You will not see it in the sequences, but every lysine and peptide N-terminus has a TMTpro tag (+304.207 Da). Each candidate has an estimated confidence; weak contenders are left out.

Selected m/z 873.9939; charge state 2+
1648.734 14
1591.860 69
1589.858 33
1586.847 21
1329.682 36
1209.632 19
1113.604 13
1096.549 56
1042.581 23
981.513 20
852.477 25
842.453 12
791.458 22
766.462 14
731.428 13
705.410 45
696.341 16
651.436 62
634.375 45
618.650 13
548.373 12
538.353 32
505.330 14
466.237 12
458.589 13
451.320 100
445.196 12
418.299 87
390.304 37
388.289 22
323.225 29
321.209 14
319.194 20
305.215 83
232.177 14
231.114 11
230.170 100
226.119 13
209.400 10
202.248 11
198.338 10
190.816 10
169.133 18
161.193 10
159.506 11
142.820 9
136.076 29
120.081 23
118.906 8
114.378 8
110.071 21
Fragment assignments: 120.081 Imm-F, 305.215 intact tag, 390.304 a1, 418.299 b1, 445.196 EDLS internal, 451.320 y1, 505.330 b2, 538.353 y2, 634.375 b3, 651.436 y3, 705.410 b4, 766.462 y4, 852.477 b5, 981.513 b6, 1042.581 y6, 1096.549 b7, 1113.604 y7, 1209.632 b8, 1329.682 y9
Peptide matches:
* ISEAFEDLSK	0.99
Elemental formula: C66[13C]14H129N13[15N]4O25 | Theoretical neutral mass: 1745.9697 Da | Matched intensity: 54% | Backbone bonds with an ion: 9 of 9 | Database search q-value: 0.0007 | Source protein: Vacuolar protein-sorting-associated protein 36 (Vps36, Q91XD6) | Position in protein: 174-183 | Protein's organism: Mus musculus | Specificity: one end was not made by the enzyme

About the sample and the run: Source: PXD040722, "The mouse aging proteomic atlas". The material is from Mus musculus. Peptides were generated by digestion with trypsin. Instrument: Orbitrap Fusion Lumos.